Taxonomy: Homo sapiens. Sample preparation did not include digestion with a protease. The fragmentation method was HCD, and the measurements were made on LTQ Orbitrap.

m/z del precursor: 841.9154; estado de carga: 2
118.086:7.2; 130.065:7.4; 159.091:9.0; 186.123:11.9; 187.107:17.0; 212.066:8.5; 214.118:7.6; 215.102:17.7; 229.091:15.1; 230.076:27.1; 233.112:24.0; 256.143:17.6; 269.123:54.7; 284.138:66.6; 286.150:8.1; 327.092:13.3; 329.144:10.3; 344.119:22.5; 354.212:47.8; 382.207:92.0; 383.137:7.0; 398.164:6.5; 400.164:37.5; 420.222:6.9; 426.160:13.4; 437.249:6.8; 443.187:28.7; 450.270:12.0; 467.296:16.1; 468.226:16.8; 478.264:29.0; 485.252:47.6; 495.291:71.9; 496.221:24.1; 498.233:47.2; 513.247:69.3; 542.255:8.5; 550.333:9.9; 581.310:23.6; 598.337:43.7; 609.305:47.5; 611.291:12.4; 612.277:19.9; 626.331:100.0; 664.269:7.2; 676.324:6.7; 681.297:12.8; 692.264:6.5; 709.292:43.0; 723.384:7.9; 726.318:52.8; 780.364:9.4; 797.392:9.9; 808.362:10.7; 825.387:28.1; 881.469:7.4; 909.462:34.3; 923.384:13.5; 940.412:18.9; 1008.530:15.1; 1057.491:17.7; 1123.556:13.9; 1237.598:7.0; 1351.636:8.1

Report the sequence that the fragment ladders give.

Precursor neutral mass is 1681.816 Da (m/z 841.9154, charge state 2+).

The y series goes from the C-terminus, and its starting value is water plus a proton (19.018):
y1 118.086: +99.068 = V
y2 233.112: +115.026 = D
y(n) 1057.491: +824.379 = residues not identified by this step
From the last y ion to the intact peptide (MH+): 625.33 = residues not identified by this step

For the b series, read from the N-terminus and start from a proton (1.007):
b(n) 400.164: +399.157 = residues not identified by this step
b(n) 513.247: +113.083 = L/I
b(n) 626.331: +113.084 = L/I
b(n) 723.384: +97.053 = P
b(n) 909.462: +186.078 = W
b(n) 1008.530: +99.068 = V
b(n) 1123.556: +115.026 = D
b(n) 1237.598: +114.042 = N
b(n) 1351.636: +114.038 = N
MH+ less water exceeds the last b ion by 313.18, corresponding to residues not identified by this step

Joining the ladders at b 1351.636 and y 233.112: 99.08 = V

Partial sequence: (399.157 Da)LLPWVDNNVDV. L = Leu or Ile.

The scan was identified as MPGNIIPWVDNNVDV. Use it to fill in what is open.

MPGN weighs 399.158, for the gap of 399.157.
The whole peptide comes to 1681.813 Da, against 1681.816 measured.

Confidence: very strong
Assignments: 118.09: y1, 159.09: imm(W), 215.10: y2-18, 233.11: y2, 269.12: PGN internal, 329.14: VDN internal, 344.12: DNN internal, 382.21: PGNI internal, 383.14: b4-17, 400.16: b4, 443.19: VDNN internal, 485.25: a5, 495.29: PGNII internal, 496.22: b5-17, 498.23: PWVD internal, 513.25: b5, 542.26: y5-18, 598.34: a6, 609.31: b6-17, 612.28: PWVDN internal, 626.33: b6, 723.38: b7, 726.32: PWVDNN internal, 881.47: a8, 909.46: b8, 1008.53: b9, 1057.49: y9, 1123.56: b10, 1237.60: b11, 1351.64: b12